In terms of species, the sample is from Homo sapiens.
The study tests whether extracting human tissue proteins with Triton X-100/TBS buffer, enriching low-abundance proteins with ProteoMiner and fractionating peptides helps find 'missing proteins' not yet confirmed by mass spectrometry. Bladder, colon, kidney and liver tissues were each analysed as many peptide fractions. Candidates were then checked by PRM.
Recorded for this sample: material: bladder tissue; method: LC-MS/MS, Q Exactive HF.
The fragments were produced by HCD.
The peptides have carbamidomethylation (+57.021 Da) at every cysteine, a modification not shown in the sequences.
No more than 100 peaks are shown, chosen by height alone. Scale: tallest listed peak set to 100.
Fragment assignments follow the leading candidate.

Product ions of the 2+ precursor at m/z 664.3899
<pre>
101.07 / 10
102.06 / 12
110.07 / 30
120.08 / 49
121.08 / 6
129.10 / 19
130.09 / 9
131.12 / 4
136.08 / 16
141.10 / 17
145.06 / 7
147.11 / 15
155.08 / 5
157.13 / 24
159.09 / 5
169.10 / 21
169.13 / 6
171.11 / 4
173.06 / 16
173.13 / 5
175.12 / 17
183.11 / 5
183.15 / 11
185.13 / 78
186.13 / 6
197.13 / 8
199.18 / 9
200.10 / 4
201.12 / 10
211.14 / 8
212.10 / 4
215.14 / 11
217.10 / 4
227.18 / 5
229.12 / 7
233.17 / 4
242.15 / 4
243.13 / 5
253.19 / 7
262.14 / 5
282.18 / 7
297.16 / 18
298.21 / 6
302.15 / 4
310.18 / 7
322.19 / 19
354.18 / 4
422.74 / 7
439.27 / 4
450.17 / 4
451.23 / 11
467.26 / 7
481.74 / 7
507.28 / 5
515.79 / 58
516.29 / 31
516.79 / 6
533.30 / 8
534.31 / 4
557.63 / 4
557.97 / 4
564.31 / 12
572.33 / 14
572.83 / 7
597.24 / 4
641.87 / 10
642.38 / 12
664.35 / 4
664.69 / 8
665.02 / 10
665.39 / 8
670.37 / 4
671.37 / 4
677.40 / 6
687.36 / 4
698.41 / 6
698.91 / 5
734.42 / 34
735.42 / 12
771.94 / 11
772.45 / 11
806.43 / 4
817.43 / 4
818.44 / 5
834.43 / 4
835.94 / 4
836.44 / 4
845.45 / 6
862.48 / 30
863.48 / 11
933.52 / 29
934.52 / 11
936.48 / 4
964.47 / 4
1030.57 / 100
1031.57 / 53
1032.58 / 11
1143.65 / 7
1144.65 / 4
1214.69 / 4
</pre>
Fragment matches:
- 175.12: y1 +R
- 322.19: y2 +F
- 451.23: y3 +E
- 564.31: y4 +I
- 677.40: y5 +L
- 734.42: y6 +G
- 862.48: y7 +Q
- 933.52: y8 +A
- 467.26: y8²⁺
- 1030.57: y9 +P
- 515.79: y9²⁺
- 1143.65: y10 +L
- 572.33: y10²⁺
- 1214.69: y11 +A
- 185.13: b2 +IA
- 298.21: b3 +L
- 845.45: y7-NH3
- 422.74: y7-H2O²⁺
- 507.28: y9-NH3²⁺
- 157.13: a2
- 141.10: int(PA-CO)
- 169.10: int(PA)
- 171.11: int(GL)
- 183.15: int(LP-CO)
- 199.18: int(LI-CO)
- 200.10: int(AQ)
- 211.14: int(LP)
- 215.14: int(IE-CO)
- 227.18: int(LI)
- 243.13: int(IE)
- 282.18: int(ALP)
- 297.16: int(PAQ)
- 354.18: int(PAQG)
- 101.07: Imm-Q
- 102.06: Imm-E
- 120.08: Imm-F
- 121.08: Imm-F M+1
- 186.13: b2 M+1
- 516.29: y9²⁺ M+1
- 516.79: y9²⁺ M+2
- 572.83: y10²⁺ M+1
- 735.42: y6 M+1
- 863.48: y7 M+1
- 934.52: y8 M+1
- 1031.57: y9 M+1
- 1032.58: y9 M+2
- 1144.65: y10 M+1
Putative IDs:
1. IALPAQGLIEFR, secure, 99%
Modifications: none; Elemental formula: C62H102N16O16; Monoisotopic mass: 1326.7660 Da; Precursor mass error: -0.5 ppm; Intensity explained: 69%; Measured neutral mass: 1326.765 Da; Residues the ladder does not order: none